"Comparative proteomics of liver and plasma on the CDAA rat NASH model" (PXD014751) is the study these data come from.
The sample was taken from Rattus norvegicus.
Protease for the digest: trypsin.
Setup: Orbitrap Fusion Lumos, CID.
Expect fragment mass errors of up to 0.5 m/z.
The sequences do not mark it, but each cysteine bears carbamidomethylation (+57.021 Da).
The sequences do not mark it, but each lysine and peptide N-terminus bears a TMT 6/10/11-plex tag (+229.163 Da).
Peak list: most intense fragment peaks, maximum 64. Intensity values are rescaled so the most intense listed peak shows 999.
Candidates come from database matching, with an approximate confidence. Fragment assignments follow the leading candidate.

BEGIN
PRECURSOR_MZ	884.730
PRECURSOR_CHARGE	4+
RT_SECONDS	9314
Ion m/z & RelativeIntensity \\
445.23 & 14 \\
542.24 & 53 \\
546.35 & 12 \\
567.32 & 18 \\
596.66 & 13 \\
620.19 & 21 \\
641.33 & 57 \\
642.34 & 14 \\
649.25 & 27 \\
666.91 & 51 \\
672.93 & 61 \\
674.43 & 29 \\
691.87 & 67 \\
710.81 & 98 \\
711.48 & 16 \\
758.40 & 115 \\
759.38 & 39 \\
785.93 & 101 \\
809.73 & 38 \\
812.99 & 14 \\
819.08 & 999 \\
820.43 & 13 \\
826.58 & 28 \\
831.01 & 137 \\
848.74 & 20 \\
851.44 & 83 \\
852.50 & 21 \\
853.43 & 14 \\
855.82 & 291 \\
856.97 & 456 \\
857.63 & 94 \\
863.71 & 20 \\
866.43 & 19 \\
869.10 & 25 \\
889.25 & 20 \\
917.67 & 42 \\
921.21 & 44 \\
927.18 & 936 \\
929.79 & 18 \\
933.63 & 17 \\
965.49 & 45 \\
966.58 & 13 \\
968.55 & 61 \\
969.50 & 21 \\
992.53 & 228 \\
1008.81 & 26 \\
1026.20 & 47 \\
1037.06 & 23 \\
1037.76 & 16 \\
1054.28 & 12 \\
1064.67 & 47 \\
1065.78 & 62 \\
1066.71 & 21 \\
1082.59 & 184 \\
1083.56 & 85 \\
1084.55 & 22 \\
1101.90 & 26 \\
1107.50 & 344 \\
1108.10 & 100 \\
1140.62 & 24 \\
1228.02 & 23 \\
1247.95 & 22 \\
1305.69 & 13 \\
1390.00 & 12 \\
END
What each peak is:
758.40,y(7)+
968.55,y(9)+ +PI
1082.59,y(10)+ +N
1008.81,b(13)++
1037.06,b(14)++ +G
1065.78,b(15)++ +G
710.81,b(15)+++
785.93,b(17)+++ +PQ
1228.02,b(18)++ +V
819.08,b(18)+++
856.97,b(19)+++ +N
927.18,b(21)+++ +PI
992.53,b(23)+++ +PV
1107.50,b(26)+++ +TDE
831.01,y(17)-H2O++
759.38,y(7)+ isotope
969.50,y(9)+ isotope
1083.56,y(10)+ isotope
Proposed peptide: KKPSEAEEEAASAGGPQVNPIPVTDEVV, probability 99%
PTMs: only the fixed ones | Elemental formula: C146[13C]12H258N35[15N]3O52 | Backbone bonds with an ion: 9 of 27